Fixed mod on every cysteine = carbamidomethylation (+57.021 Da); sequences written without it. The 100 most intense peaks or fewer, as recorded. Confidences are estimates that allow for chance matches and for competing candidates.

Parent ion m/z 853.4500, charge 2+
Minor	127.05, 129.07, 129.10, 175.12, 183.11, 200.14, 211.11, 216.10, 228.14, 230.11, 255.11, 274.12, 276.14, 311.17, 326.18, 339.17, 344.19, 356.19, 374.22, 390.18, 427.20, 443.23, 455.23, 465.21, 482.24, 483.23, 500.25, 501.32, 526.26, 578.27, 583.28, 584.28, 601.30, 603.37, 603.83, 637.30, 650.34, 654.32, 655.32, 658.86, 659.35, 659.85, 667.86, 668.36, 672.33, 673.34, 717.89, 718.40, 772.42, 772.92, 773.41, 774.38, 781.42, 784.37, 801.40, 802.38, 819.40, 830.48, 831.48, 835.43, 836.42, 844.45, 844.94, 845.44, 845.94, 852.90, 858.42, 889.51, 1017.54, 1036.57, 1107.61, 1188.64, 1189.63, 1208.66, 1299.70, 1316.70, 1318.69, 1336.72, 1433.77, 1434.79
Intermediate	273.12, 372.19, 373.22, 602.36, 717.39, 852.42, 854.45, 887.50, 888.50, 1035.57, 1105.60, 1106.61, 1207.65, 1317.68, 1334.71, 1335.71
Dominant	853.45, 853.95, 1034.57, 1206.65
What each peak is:
175.12	y1 +R
373.22	y3 +PT
501.32	y4 +K
602.36	y5 +T
717.39	y6 +D
830.48	y7 +L
887.50	y8 +G
1034.57	y9 +F
1105.60	y10 +A
1206.65	y11 +T
603.83	y11++
1334.71	y12 +Q
667.86	y12++
1433.77	y13 +V
781.42	y14++ +Q
273.12	b3 +GSQ
372.19	b4 +V
500.25	b5 +Q
601.30	b6 +T
672.33	b7 +A
819.40	b8 +F
356.19	y3-NH3
1017.54	y9-NH3
1188.64	y11-H2O
1316.70	y12-H2O
1317.68	y12-NH3
658.86	y12-H2O++
659.35	y12-NH3++
772.42	y14-H2O++
127.05	b2-H2O
255.11	b3-H2O
482.24	b5-H2O
483.23	b5-NH3
583.28	b6-H2O
584.28	b6-NH3
654.32	b7-H2O
801.40	b8-H2O
802.38	b8-NH3
858.42	b9-H2O
344.19	a4
844.45	precursor-H2O++
844.94	precursor-NH3++
853.45	precursor++
200.14	internal QV-CO
216.10	internal SQ
228.14	internal QV
230.11	internal QT
276.14	internal AFG
443.23	internal SQVQ
274.12	b3 iso1
374.22	y3 iso1
603.37	y5 iso1
659.85	y12-NH3++ iso1
668.36	y12++ iso1
673.34	b7 iso1
718.40	y6 iso1
831.48	y7 iso1
845.44	precursor-NH3++ iso1
845.94	precursor-NH3++ iso2
853.95	precursor++ iso1
854.45	precursor++ iso2
888.50	y8 iso1
1035.57	y9 iso1
1036.57	y9 iso2
1106.61	y10 iso1
1107.61	y10 iso2
1189.63	y11-H2O iso1
1207.65	y11 iso1
1208.66	y11 iso2
1318.69	y12-NH3 iso1
1335.71	y12 iso1
1336.72	y12 iso2
Match: GSQVQTAFGLDTKPTR (confidence 0.99)
Chemical formula: C73H120N22O25 | Error: +3.5 ppm | Source protein: von Willebrand factor A domain-containing protein 2 (VWA2, Q5GFL6) | Residues: 576-591 | Species: Homo sapiens | Neutral mass: 1704.885 Da | Order not shown by the fragments: G1-S2, P14-T15

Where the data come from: Species sampled: Homo sapiens. Fragmentation was carried out by HCD.